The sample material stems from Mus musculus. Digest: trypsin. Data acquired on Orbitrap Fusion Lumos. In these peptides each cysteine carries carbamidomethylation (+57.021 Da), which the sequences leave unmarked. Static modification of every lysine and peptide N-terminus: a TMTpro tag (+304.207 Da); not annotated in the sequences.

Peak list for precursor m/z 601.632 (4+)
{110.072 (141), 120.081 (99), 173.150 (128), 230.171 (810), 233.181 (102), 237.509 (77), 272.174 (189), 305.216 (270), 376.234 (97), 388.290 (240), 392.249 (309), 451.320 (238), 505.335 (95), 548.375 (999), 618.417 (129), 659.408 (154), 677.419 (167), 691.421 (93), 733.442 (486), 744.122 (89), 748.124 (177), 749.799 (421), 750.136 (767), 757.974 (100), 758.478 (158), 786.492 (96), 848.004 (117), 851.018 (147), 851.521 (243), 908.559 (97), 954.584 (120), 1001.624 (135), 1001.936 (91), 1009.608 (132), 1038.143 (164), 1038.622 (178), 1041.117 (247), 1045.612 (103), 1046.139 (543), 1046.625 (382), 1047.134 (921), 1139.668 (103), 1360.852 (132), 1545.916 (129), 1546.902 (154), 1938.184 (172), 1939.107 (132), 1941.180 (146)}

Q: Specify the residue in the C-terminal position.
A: It is lysine (K).

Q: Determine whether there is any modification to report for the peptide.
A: None to report.

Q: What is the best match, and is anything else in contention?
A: SLIDKEKEPK, 99%

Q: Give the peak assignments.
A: {"305.216": "cleaved tag", "392.249": "b1", "451.320": "y1", "505.335": "b2", "548.375": "y2", "618.417": "b3", "659.408": "y3-H2O", "677.419": "y3", "733.442": "b4"}

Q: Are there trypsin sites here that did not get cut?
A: 2 missed, following K5 and K7.

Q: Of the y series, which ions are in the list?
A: y1, y2 and y3.

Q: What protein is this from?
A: Versican core protein (Vcan, Q62059), residues 618 to 627.